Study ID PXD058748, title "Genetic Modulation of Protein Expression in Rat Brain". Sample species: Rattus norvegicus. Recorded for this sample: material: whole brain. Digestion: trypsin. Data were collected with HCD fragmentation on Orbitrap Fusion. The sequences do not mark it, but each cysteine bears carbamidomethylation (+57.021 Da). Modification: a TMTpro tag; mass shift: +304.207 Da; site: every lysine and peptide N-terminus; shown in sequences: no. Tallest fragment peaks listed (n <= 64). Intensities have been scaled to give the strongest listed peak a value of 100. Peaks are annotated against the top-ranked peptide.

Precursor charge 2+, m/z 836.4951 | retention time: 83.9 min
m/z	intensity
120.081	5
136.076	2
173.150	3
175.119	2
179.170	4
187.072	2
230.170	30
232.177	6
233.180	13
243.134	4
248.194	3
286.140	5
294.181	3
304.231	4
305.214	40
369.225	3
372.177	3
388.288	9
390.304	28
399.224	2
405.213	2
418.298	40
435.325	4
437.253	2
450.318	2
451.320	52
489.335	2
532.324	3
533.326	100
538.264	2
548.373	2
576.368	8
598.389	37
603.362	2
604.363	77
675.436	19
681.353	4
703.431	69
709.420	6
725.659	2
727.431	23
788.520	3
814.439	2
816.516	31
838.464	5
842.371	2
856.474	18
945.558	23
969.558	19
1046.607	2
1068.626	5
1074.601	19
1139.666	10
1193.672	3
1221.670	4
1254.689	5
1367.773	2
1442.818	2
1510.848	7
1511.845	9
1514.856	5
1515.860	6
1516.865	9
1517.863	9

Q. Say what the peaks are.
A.
451.32	y1 +K
598.39	y2 +F
727.43	y3 +E
856.47	y4 +E
969.56	y5 +L
1068.63	y6 +V
1139.67	y7 +A
1254.69	y8 +D
418.30	b1 +L
533.33	b2 +D
604.36	b3 +A
703.43	b4 +V
816.52	b5 +L
945.56	b6 +E
1074.60	b7 +E
1221.67	b8 +F
709.42	y3-H2O
838.46	y4-H2O
390.30	a1
576.37	a3
675.44	a4
788.52	a5
1046.61	a7
1193.67	a8
187.07	int DA
243.13	int LE
286.14	int DAV
372.18	int LEE
399.22	int DAVL
120.08	immonium F
305.21	cleaved tag

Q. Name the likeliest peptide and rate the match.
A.
1. LDAVLEEFK	high

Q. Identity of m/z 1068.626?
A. m/z 1068.626, ion y6, the last 6 residues (VLEEFK), charge 1+.

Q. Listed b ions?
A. b1, b2, b3, b4, b5, b6, b7 and b8.

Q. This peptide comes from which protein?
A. Metal transporter (Cnnm3, D4ACK7), residues 403 to 411.